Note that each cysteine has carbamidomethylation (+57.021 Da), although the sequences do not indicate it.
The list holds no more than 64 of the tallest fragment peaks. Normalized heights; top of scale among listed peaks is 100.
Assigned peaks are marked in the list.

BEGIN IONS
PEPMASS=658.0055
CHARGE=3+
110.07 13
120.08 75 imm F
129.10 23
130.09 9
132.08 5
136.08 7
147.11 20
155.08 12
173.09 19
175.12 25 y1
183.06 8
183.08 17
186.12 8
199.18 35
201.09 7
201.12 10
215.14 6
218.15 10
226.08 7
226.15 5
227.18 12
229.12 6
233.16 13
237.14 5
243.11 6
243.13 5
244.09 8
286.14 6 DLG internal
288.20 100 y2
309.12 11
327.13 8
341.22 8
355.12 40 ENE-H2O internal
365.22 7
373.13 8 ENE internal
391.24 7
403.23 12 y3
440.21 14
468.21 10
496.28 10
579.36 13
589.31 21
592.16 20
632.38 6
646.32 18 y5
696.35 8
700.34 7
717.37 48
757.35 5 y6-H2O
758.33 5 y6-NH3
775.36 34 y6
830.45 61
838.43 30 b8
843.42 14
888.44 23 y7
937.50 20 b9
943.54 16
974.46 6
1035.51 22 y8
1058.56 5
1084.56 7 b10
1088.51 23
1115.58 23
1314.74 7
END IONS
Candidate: TPKPEDLGVFLENEDIR
Chance of being right: 0.99
PTMs: none | Cleavages seen: 8 of 16 | Observed mass: 1970.995 Da | Order taken from the database: T1-G8, N13-E14

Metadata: The study covers Spodoptera frugiperda and Trichoplusia ni. Conditions of this sample: strain: Sf21; material: cells; extract: tryptic peptides, high pH reversed-phase prefractionated; method: MaxQuant Andromeda peak list, HCD FTMS. Digestion of the proteins employed trypsin. Fragment m/z values are singly charged equivalents where a charge could be assigned, and as recorded otherwise.